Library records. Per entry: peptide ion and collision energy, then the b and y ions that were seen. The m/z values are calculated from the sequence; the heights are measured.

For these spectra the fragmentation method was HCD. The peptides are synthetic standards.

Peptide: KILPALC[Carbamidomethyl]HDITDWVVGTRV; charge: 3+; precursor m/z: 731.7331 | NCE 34
<pre>
118.09, 62 y1
242.19, 33 b2
274.19, 21 y2
355.27, 52 b3
432.26, 82 y4
524.78, 25 b9^2+
531.32, 100 y5
630.39, 38 y6
699.36, 25 y12^2+
779.38, 31 y13^2+
816.47, 95 y7
919.96, 37 y16^2+
931.50, 42 y8
960.51, 17 b17^2+
976.51, 24 y17^2+
1032.55, 65 y9
1145.63, 43 y10
1260.66, 39 y11
1397.72, 21 y12
</pre>

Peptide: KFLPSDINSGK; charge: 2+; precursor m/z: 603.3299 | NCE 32
<pre>
147.11, 3 y1
204.13, 4 y2
276.17, 7 b2
291.17, 5 y3
389.25, 22 b3
405.21, 9 y4
409.21, 7 y8^2+
465.75, 3 y9^2+
518.29, 9 y5
633.32, 3 y6
688.37, 3 b6
720.35, 7 y7
801.45, 1 b7
817.41, 100 y8
915.49, 1 b8
930.49, 40 y9
1059.55, 2 b10
1077.56, 18 y10
</pre>

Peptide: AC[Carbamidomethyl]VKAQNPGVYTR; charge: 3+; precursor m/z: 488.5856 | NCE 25
<pre>
175.12, 3 y1
220.12, 1 y3^2+
232.08, 26 b2
269.65, 1 y4^2+
276.17, 4 y2
298.16, 1 y5^2+
329.67, 4 b6^2+
331.14, 7 b3
346.69, 100 y6^2+
386.69, 11 b7^2+
403.71, 3 y7^2+
435.22, 3 b8^2+
439.23, 39 y3
459.24, 4 b4
463.73, 10 b9^2+
467.74, 1 y8^2+
513.26, 1 b10^2+
530.28, 3 b5
538.30, 24 y4
567.31, 14 y10^2+
595.32, 38 y5
616.84, 47 y11^2+
645.32, 1 b12^2+
658.33, 18 b6
692.37, 72 y6
696.86, 8 y12^2+
772.38, 27 b7
806.42, 4 y7
926.45, 4 b9
934.47, 1 y8
1005.51, 3 y9
1025.52, 1 b10
1133.61, 1 y10
</pre>

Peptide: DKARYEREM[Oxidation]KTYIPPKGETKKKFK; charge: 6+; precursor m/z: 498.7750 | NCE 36
<pre>
147.11, 100 y1
236.14, 4 b4^2+
244.13, 11 b2
275.69, 7 y4^2+
294.18, 36 y2
315.17, 4 b3
339.74, 3 y5^2+
382.19, 5 b6^2+
390.26, 24 y6^2+
397.58, 7 y10^3+
422.28, 23 y3
429.93, 66 y11^3+
475.57, 9 b11^3+
524.76, 5 b8^2+
529.92, 24 b12^3+
547.34, 33 y9^2+
550.37, 13 y4
595.87, 99 y10^2+
599.97, 7 b14^3+
644.39, 71 y11^2+
662.33, 10 b10^2+
794.38, 17 b12^2+
850.92, 5 b13^2+
965.58, 12 y8
</pre>

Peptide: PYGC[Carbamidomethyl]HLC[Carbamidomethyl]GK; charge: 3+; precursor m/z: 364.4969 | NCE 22
<pre>
147.11, 3 y1
204.13, 5 y2
239.13, 1 y4^2+
261.12, 3 b2
307.66, 6 y5^2+
308.12, 8 b5^2+
318.14, 1 b3
364.16, 19 y3
387.67, 7 y6^2+
416.18, 44 y7^2+
444.68, 2 b7^2+
473.19, 2 b8^2+
477.25, 16 y4
478.18, 1 b4
497.72, 100 y8^2+
614.31, 8 y5
615.23, 5 b5
728.32, 1 b6
774.34, 2 y6
831.36, 4 y7
</pre>

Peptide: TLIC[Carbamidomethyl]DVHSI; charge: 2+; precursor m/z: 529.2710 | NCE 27
<pre>
132.10, 27 y1
215.14, 75 b2
228.13, 26 y4^2+
356.19, 23 y3
422.21, 33 y7^2+
570.29, 16 y5
730.32, 89 y6
843.40, 100 y7
</pre>

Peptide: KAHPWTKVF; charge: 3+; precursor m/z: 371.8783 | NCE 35
<pre>
166.09, 100 y1
169.10, 3 b3^2+
197.13, 1 y3^2+
200.14, 8 b2
265.15, 11 y2
310.67, 1 b5^2+
337.20, 30 b3
340.69, 1 y5^2+
389.22, 33 y6^2+
393.25, 18 y3
425.24, 1 b7^2+
434.25, 1 b4
457.75, 1 y7^2+
493.27, 2 y8^2+
494.30, 18 y4
620.33, 1 b5
680.38, 9 y5
721.38, 2 b6
777.43, 7 y6
</pre>

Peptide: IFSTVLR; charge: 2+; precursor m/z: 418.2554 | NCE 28
<pre>
175.12, 4 y1
244.66, 1 y4^2+
261.16, 13 b2
288.20, 2 y2
348.19, 1 b3
361.71, 1 y6^2+
387.27, 3 y3
488.32, 8 y4
548.31, 1 b5
575.35, 100 y5
722.42, 35 y6
</pre>

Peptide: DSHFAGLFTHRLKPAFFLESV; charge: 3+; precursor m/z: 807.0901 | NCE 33
<pre>
118.09, 27 y1
205.12, 58 y2
340.13, 100 b3
487.19, 37 b4
558.23, 28 b5
615.25, 9 b6
635.31, 12 b11^2+
691.85, 9 b12^2+
728.34, 20 b7
755.90, 23 b13^2+
812.42, 7 y7
839.94, 11 b15^2+
913.48, 9 b16^2+
967.04, 11 y17^2+
987.01, 23 b17^2+
1040.57, 11 y18^2+
1043.55, 10 b18^2+
1108.08, 9 b19^2+
</pre>

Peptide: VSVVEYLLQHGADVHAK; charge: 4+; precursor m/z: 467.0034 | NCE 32
<pre>
147.11, 35 y1
187.11, 90 b2
218.15, 44 y2
286.18, 36 b3
355.21, 10 y3
417.71, 71 y8^2+
454.28, 55 y4
538.29, 93 y10^2+
569.30, 12 y5
594.83, 67 y11^2+
676.36, 72 y12^2+
677.35, 12 b6
697.36, 78 y7
740.88, 41 y13^2+
790.41, 66 y14^2+
790.43, 66 b7
834.42, 100 y8
962.48, 15 y9
</pre>

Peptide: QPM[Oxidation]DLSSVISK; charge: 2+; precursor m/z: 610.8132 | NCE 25
<pre>
147.11, 9 y1
226.12, 1 b2
234.14, 49 y2
347.23, 28 y3
373.15, 1 b3
446.30, 7 y4
498.26, 26 y9^2+
533.33, 24 y5
546.78, 15 y10^2+
620.36, 100 y6
733.45, 16 y7
848.47, 23 y8
874.40, 1 b8
987.48, 1 b9
995.51, 10 y9
1074.51, 2 b10
1092.56, 3 y10
</pre>

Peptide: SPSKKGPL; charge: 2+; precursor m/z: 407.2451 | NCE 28
<pre>
132.10, 7 y1
185.09, 23 b2
229.15, 9 y2
286.18, 4 y3
315.20, 12 y6^2+
341.70, 7 b7^2+
363.73, 100 y7^2+
414.27, 10 y4
528.31, 6 b5
542.37, 12 y5
585.34, 4 b6
629.40, 51 y6
726.45, 9 y7
</pre>